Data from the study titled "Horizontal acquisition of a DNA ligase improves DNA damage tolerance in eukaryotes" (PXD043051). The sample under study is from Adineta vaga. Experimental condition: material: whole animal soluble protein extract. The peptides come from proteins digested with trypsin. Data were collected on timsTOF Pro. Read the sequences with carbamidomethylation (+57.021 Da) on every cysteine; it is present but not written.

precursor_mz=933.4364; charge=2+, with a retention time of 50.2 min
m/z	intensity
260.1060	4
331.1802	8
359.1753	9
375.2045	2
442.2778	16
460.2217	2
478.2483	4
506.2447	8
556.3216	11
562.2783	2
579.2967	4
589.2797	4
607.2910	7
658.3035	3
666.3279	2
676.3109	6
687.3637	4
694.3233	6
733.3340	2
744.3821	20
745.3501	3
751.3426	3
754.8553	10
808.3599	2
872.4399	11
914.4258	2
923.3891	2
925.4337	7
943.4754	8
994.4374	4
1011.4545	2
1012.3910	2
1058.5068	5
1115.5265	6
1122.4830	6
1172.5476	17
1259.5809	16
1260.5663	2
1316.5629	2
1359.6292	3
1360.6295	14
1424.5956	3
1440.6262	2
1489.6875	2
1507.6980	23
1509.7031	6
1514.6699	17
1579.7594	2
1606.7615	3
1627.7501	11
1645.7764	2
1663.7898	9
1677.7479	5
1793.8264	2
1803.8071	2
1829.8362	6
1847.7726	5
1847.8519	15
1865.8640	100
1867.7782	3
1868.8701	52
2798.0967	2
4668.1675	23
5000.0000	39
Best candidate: AMGVFTSGGDAQGMNPAVR (confidence 0.99)
Molecular formula: C77H124N24O26S2; Calculated monoisotopic mass: 1864.8560 Da; Error: +1.2 ppm; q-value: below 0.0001
Fragment assignments:
260.1060	4	b3
331.1802	8	a4
359.1753	9	b4
375.2045	2	unassigned
442.2778	16	y4
460.2217	2	unassigned
478.2483	4	a5
506.2447	8	b5
556.3216	11	y5
562.2783	2	unassigned
579.2967	4	a6
589.2797	4	b6-H2O
607.2910	7	b6
658.3035	3	unassigned
666.3279	2	a7
676.3109	6	b7-H2O
687.3637	4	y6
694.3233	6	b7
733.3340	2	b8-H2O
744.3821	20	y7
745.3501	3	y15-H2O++
751.3426	3	b8
754.8553	10	unassigned
808.3599	2	b9
872.4399	11	y8
914.4258	2	unassigned
923.3891	2	b10
925.4337	7	unassigned
943.4754	8	y9
994.4374	4	b11
1011.4545	2	unassigned
1012.3910	2	unassigned
1058.5068	5	y10
1115.5265	6	y11
1122.4830	6	b12
1172.5476	17	y12
1259.5809	16	y13
1260.5663	2	unassigned
1316.5629	2	unassigned
1359.6292	3	unassigned
1360.6295	14	y14
1424.5956	3	b15
1440.6262	2	unassigned
1489.6875	2	y15-H2O
1507.6980	23	y15
1509.7031	6	unassigned
1514.6699	17	unassigned
1579.7594	2	unassigned
1606.7615	3	y16
1627.7501	11	unassigned
1645.7764	2	y17-H2O
1663.7898	9	y17
1677.7479	5	unassigned
1793.8264	2	unassigned
1803.8071	2	unassigned
1829.8362	6	unassigned
1847.7726	5	unassigned
1847.8519	15	unassigned
1865.8640	100	prec
1867.7782	3	unassigned
1868.8701	52	unassigned
2798.0967	2	unassigned
4668.1675	23	unassigned
5000.0000	39	unassigned